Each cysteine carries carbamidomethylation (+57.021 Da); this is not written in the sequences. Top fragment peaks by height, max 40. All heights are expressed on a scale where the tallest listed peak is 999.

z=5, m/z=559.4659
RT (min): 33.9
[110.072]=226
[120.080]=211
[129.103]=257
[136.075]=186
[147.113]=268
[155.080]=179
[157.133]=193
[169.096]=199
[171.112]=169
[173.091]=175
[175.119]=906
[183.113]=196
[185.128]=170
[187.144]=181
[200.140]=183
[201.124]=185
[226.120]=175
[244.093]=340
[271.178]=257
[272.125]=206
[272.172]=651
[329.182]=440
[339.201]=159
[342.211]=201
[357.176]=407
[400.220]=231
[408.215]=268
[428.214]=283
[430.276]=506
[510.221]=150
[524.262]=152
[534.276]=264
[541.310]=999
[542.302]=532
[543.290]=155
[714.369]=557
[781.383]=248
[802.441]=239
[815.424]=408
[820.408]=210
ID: QVEATVHKGDECQMLGPAQPFHWK
Probability: 60%
Other contenders: none close
Neutral mass: 2792.293 Da
Annotation:
* 147.113 = y1
* 714.369 = y5
* 534.276 = y9(2+)
* 357.176 = b3
* 428.214 = b4
* 129.103 = y1-H2O
* 524.262 = b10-H2O(2+)
* 200.140 = a2
* 329.182 = a3
* 400.220 = a4
* 226.120 = internal GPA
* 339.201 = internal LGPA
* 110.072 = immonium H
* 120.080 = immonium F

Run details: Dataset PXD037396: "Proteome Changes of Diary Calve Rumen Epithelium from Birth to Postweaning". The sample was prepared from Bos taurus. Experimental condition: strain: Holstein; material: rumen epithelium. The digestion used trypsin. Acquired on Q Exactive HF with HCD.